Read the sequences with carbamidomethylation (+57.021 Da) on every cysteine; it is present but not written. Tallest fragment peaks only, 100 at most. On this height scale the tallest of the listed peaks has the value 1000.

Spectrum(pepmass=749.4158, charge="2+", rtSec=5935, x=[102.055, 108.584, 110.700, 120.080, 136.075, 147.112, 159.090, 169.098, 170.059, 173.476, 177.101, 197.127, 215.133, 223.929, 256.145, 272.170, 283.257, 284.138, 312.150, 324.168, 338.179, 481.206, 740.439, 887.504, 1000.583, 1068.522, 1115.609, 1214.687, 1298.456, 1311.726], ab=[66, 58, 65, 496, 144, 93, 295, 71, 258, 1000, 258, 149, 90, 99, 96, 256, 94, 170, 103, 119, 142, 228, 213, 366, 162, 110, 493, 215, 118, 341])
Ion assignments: 120.08 = immonium F; 1115.61 = y9; 887.50 = y7; 1311.73 = y11; 159.09 = immonium W; 272.17 = y2; 1214.69 = y10; 740.44 = y6; 284.14 = b2; 1000.58 = y8; 197.13 = internal-PV; 256.15 = a2
Proposed sequence: WPVDLFQNLLPR 0.99
PTMs: none
Formula: C72H108N18O17
Precursor mass error: +2.0 ppm
Matched intensity: 51%
Backbone bonds with an ion: 7 of 11
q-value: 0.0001
Observed mass: 1496.817 Da

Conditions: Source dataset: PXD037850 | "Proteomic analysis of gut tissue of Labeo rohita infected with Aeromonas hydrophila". Organism: Labeo rohita. Recorded for this sample: material: intestine tissue; treatment: vehicle (PBS injection); time: 48 hours post infection. Digestion was done with trypsin. Setup: Orbitrap Fusion, HCD.